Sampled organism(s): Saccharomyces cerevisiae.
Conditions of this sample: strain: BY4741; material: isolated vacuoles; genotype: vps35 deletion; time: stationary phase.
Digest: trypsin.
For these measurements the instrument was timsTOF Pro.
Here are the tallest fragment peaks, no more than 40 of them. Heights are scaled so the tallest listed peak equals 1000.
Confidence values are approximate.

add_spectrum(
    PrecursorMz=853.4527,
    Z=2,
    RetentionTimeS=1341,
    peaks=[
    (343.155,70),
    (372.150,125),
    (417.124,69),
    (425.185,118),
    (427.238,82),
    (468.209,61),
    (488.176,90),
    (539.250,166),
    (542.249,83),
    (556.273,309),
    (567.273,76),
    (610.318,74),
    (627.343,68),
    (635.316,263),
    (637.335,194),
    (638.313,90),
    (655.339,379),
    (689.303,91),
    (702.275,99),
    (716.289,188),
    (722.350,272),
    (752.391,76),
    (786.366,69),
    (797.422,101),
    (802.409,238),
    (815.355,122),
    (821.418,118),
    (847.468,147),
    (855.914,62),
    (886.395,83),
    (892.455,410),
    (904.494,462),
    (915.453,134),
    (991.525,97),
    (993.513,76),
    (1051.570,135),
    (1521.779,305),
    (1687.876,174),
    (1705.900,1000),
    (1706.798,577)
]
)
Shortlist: {"IAQNEVFGPILVM[+15.9949]MK": "55%", "IAQNEVFGPILVMM[+15.9949]K": "45%"}
Positional isomers that this scan does not fully resolve.
Protein match: Putative aldehyde dehydrogenase-like protein YHR039C (MSC7, P38694)
Location: 490-504
Protein's organism: Saccharomyces cerevisiae
Precursor neutral mass: 1704.891 Da
Assignments under the best match: 372.150 [int QNE], 425.185 [y3], 427.238 [b4], 539.250 [b5-NH3], 556.273 [b5], 627.343 [a6], 637.335 [y5], 638.313 [b6-NH3], 655.339 [b6], 752.391 [y13-H2O^2], 802.409 [b7], 847.468 [y7], 904.494 [y8], 1051.570 [y9], 1521.779 [y13], 1705.900 [parent]